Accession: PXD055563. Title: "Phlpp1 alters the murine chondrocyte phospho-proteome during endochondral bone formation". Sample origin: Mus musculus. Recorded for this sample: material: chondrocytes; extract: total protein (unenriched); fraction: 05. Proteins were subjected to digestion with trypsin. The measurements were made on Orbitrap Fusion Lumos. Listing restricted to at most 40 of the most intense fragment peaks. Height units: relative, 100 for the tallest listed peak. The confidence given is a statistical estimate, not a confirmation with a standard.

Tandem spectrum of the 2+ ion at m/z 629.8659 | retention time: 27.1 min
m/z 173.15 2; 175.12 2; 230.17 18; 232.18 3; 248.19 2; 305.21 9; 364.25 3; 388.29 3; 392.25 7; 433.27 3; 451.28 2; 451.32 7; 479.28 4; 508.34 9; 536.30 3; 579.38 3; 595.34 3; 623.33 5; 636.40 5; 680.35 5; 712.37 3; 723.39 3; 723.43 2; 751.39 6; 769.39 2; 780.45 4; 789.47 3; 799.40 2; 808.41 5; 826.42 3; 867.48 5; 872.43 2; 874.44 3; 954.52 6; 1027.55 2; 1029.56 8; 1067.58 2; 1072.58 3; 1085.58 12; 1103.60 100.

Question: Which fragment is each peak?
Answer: 305.21 tag ion | 364.25 a1 | 392.25 b1 | 451.28 a2 | 451.32 y1 | 479.28 b2 | 536.30 b3 | 595.34 a4 | 623.33 b4 | 636.40 y3 | 723.43 y4 | 780.45 y5 | 808.41 b6 | 867.48 y6

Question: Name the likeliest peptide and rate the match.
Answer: [TMTpro]-SSGSANK[TMTpro]
Posterior probability: 99%